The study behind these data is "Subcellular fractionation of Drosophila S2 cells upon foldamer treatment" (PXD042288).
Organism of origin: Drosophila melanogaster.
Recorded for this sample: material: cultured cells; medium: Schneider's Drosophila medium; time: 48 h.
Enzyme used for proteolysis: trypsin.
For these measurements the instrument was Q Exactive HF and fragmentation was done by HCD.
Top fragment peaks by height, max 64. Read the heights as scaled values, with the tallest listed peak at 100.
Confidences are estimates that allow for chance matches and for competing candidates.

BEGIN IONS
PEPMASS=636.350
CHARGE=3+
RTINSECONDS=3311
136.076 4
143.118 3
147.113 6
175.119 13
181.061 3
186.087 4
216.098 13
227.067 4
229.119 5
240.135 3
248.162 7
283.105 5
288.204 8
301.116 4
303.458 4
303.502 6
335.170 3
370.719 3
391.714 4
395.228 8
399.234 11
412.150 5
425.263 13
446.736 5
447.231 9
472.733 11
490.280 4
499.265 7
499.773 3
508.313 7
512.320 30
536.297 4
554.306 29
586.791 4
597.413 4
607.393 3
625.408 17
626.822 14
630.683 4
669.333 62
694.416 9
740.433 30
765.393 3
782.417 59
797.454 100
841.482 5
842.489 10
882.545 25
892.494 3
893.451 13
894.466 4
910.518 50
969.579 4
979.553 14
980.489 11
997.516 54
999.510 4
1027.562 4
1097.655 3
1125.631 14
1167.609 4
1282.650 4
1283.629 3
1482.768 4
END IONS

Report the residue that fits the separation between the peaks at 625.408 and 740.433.
Peak-to-peak difference 115.025; matches aspartate (D), residue mass 115.027.

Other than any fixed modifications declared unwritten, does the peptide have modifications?
Negative.

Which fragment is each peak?
797.45,b7
669.33,y5
782.42,y6
997.52,y8
512.32,b4
740.43,b6
554.31,y4
625.41,b5
1125.63,b10
979.55,b9-H2O
425.26,y3
216.10,internal SQ
175.12,y1
893.45,y7-NH3
399.23,b3
980.49,y8-NH3
447.23,y7-NH3²⁺
288.20,y2
229.12,internal ID
446.74,y7-H2O²⁺
490.28,b9-H2O²⁺
391.71,y6²⁺
1282.65,y11
536.30,y4-H2O
1167.61,y10
597.41,a5
370.72,b6²⁺
335.17,y5²⁺
765.39,y6-NH3
607.39,b5-H2O

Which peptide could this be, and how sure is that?
RLEIIDGLSQLDEHIR
Match confidence: near certain
Probable co-eluting peptide: QDGQFSVLFTK (2+), giving y1 147.11, y2 248.16, b3 301.12, y3 395.23, y4 508.31, y6 694.42, y7 841.48